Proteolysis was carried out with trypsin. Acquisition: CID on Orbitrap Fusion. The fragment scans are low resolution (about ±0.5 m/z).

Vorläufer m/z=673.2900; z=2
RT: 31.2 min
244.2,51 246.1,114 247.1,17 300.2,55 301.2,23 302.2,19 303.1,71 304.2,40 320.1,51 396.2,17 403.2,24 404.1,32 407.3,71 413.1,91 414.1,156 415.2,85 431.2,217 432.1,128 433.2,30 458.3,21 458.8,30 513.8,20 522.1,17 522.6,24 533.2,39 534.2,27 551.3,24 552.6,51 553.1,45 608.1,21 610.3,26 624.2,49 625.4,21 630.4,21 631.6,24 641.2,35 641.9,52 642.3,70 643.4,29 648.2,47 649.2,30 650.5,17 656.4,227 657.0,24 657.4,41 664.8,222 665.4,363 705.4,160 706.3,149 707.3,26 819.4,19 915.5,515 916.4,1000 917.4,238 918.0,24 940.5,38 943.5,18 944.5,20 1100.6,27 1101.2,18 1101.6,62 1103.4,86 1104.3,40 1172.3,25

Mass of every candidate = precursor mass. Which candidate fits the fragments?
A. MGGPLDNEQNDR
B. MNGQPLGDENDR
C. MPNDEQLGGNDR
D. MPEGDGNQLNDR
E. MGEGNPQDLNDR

The answer is MNGQPLGDENDR, option B.

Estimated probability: 99%
Assigned peaks: b2 246.1 | b3 303.1 | a4 403.2 | b4-H2O 413.1 | b4-NH3 414.1 | b4 431.2 | y8^2 458.3 | y4 533.2 | b6-NH3 624.2 | b6 641.2 | y5 648.2 | y6 705.4 | y8 915.5 | y10 1100.6